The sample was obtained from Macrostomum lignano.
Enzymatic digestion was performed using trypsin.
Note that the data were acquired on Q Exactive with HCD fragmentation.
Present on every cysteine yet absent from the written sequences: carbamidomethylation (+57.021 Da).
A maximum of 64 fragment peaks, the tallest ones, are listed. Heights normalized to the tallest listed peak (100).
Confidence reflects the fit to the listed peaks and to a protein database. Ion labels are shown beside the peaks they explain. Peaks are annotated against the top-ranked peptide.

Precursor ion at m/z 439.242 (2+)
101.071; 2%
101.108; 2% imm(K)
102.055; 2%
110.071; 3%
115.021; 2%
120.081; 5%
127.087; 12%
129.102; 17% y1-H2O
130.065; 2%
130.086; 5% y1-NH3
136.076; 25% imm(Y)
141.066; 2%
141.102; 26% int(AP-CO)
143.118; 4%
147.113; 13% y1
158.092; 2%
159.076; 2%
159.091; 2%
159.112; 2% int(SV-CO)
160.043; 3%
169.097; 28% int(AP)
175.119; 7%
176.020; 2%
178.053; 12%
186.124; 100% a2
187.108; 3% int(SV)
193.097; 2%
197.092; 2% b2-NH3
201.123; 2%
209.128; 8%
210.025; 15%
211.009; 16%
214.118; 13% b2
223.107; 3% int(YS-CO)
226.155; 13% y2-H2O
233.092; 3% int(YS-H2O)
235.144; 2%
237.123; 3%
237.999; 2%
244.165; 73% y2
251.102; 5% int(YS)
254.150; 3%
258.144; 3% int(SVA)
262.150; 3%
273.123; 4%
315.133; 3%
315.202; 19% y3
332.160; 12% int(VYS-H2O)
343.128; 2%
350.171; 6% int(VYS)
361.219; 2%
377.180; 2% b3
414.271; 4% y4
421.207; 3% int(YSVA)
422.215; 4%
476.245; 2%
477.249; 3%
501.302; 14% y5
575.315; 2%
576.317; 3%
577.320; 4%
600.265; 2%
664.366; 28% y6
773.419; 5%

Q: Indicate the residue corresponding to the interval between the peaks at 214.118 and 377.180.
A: A residue mass of 163.063, that of tyrosine (Y), matches the observed gap of 163.062.

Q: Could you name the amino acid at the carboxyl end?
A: Lysine, symbol K.

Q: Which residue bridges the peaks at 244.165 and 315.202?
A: The separation is 71.037, consistent with alanine (A) at residue mass 71.037.

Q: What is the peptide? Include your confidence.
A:
#1 NVYSVAPK (prob. 0.99)

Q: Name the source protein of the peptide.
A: VWFA domain-containing protein (A0A1I8G8D6), residues 4126 to 4133; it is shared, with other genes numbering 1.

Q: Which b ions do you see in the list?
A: b2 and b3.

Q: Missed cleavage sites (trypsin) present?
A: There are none.

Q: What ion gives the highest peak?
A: Peak m/z 186.124 -> a2: the first 2 residues (NV), charge 1+, minus CO.